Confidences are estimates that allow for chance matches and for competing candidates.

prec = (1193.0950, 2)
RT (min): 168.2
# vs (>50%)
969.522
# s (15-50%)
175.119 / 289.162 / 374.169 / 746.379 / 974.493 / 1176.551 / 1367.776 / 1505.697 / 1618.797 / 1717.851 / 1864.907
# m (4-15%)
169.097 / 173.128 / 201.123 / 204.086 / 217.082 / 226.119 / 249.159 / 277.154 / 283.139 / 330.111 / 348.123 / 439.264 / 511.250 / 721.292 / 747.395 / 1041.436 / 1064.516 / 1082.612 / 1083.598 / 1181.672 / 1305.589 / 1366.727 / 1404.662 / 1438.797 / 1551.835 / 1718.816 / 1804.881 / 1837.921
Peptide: (pyro)-QYVMDTLNAGQVIPGYGHAVLR - fairly high
PTMs: cyclisation to pyroglutamate on the N-terminus; Molecular formula: C107H165N29O31S; Theoretical neutral mass: 2384.1947 Da; Precursor error: -8.1 ppm; Explained intensity: 35%; Source protein: Citrate synthase (A0A3Q0KVH9); Location: 331-352; Organism: Schistosoma mansoni; Neutral mass: 2384.175 Da; Order taken from the database: Q1-V3, M4-T6, N8-Q11, P14-L21
Peaks accounted for:
y1: 175.119
y9: 969.522
y10: 1082.612
y11: 1181.672
y15: 1551.835
b3: 374.169
b6: 721.292
internal MDT-H2O: 330.111
internal MDT: 348.123

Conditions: Organism(s): Schistosoma mansoni. Recorded for this sample: material: male head; time: adult, 45 days after mouse infection; sex: male. The sample was digested using trypsin.